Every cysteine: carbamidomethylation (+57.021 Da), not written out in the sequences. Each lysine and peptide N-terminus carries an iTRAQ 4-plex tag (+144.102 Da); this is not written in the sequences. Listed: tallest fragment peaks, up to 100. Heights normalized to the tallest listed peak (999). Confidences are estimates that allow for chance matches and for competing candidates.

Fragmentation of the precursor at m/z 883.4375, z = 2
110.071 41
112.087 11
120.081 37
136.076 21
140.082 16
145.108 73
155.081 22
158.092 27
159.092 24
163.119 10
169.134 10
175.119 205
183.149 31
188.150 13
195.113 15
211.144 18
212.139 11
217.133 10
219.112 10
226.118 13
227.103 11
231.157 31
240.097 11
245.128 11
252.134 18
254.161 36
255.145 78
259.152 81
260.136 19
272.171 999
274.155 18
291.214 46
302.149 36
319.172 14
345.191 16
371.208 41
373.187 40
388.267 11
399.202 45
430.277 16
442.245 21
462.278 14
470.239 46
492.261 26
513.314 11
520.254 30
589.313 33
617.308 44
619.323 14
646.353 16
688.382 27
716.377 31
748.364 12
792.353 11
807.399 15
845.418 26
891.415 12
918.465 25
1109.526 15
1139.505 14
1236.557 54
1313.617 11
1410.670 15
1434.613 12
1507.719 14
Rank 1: NPPGFAFVEFEDPR (near certain)
Formula: C80[13C]3H116N19[15N]O23; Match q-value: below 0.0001; Neutral mass: 1764.860 Da; Residues the ladder does not order: G4-F5, A6-F7, E9-D12
Peak assignments:
m/z 175.119: y1
m/z 272.171: y2
m/z 792.353: y6
m/z 891.415: y7
m/z 1109.526: y9
m/z 1313.617: y11
m/z 1410.670: y12
m/z 1507.719: y13
m/z 259.152: b1
m/z 158.092: y1-NH3
m/z 254.161: y2-H2O
m/z 255.145: y2-NH3
m/z 231.157: a1
m/z 155.081: int PG
m/z 195.113: int PP
m/z 219.112: int FA
m/z 252.134: int PPG
m/z 302.149: int PGF
m/z 373.187: int PGFA
m/z 399.202: int PPGF
m/z 470.239: int PPGFA
m/z 520.254: int PGFAF
m/z 617.308: int PPGFAF
m/z 619.323: int PGFAFV
m/z 112.087: Imm-R-NH3
m/z 120.081: Imm-F
m/z 145.108: intact tag

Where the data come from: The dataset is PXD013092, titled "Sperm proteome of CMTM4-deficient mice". The sample was prepared from Mus musculus. Sample conditions: material: sperm; itraq mix: Cmtm4 knockout and wild type. Digest: trypsin. Acquisition was done on Q Exactive.